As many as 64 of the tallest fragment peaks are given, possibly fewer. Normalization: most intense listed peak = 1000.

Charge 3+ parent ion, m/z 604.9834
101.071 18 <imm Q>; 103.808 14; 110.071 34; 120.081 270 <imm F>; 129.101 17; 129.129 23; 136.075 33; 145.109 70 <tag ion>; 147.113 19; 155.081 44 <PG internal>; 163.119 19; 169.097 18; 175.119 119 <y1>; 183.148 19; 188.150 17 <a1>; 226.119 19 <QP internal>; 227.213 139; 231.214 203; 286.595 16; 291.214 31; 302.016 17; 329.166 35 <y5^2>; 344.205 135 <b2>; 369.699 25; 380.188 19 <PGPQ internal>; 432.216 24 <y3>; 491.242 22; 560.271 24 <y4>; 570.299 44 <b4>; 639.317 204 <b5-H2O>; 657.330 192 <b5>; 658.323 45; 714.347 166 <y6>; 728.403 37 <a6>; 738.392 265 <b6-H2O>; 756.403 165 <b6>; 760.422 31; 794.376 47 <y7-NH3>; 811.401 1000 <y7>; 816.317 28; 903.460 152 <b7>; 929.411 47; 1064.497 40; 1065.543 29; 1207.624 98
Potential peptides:
1. [+144.1021]-AQPESVFVPGPQQER, probability 99%
PTMs: an iTRAQ 4-plex tag on the N-terminus
Error: -0.2 ppm
Cleavages seen: 11 of 14
Protein's organism: Triticum turgidum
Order taken from the database: A1-Q2, P3-E4, Q13-E14

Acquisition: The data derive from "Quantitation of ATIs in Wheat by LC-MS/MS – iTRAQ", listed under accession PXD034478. The study covers Triticum aestivum and Triticum turgidum subsp. durum. Amylase/trypsin inhibitors (ATIs) were silenced in common wheat (Bobwhite, by RNAi) and durum wheat (Svevo, by CRISPR-Cas9 editing), and controls and silenced lines were compared by several LC-MS/MS quantitation approaches. In this iTRAQ dataset each durum or common wheat repetition combined the control cultivar (two channels) and one silenced line (two channels) in a 4-plex, fractionated into 12 high-pH fractions. Flour extracted with 50% 1-propanol/Tris/DTT (total extractable protein), acetone precipitation, trypsin digestion, iTRAQ 4-plex labelling, high-pH RP fractionation into 12 fractions, nanoLC on PepMap C18 with Q Exactive HF DDA. Sample details: material: wholemeal flour (grain); extract: total extractable protein (50% 1-propanol, Tris-HCl, DTT), tryptic peptides; itraq mix: control cultivar (114, 116) and ATI-silenced line (115, 117). Protein digestion was performed with trypsin. The spectra were recorded on Q Exactive HF.